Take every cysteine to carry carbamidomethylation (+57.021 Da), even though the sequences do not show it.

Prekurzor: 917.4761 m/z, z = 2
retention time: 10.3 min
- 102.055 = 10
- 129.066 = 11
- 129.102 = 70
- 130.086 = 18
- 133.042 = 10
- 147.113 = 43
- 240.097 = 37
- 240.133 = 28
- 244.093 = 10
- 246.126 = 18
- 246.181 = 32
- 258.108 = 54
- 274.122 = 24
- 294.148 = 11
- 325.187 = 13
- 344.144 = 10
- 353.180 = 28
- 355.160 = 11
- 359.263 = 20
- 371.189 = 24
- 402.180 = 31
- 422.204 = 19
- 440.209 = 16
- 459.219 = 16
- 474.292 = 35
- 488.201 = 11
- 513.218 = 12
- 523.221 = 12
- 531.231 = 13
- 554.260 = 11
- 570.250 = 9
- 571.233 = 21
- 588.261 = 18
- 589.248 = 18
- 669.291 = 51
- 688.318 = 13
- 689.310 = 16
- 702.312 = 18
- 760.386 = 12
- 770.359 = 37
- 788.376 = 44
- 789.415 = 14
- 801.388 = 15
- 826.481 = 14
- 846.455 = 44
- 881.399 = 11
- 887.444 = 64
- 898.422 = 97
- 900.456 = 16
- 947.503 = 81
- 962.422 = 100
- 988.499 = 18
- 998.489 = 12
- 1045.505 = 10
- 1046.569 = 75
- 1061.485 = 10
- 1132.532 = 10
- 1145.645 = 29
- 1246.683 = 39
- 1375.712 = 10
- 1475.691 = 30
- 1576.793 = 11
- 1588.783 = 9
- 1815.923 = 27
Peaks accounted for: 102.055 -> imm(E), 129.102 -> y1-H2O, 130.086 -> y1-NH3, 147.113 -> y1, 240.133 -> b2-H2O, 244.093 -> int EN, 246.181 -> y2, 344.144 -> int LDD, 355.160 -> b3-NH3, 359.263 -> y3, 459.219 -> b4, 474.292 -> y4, 570.250 -> b5-H2O, 571.233 -> b5-NH3, 588.261 -> b5, 689.310 -> b6, 760.386 -> a7, 770.359 -> b7-H2O, 788.376 -> b7, 846.455 -> y8, 887.444 -> b8, 947.503 -> y9, 988.499 -> b9, 1045.505 -> b10, 1046.569 -> y10, 1132.532 -> b11, 1145.645 -> y11, 1246.683 -> y12, 1375.712 -> y13, 1475.691 -> b14, 1576.793 -> y15, 1588.783 -> b15
Best match: KENSETVVTGSLDDLVK, 99%
Bonds covered: 13 of 16
Neutral mass: 1832.938 Da

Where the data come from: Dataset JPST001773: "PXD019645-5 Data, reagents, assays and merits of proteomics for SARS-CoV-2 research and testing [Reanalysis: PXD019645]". Enzymatic digestion was performed using trypsin. Instrument = Orbitrap Fusion Lumos.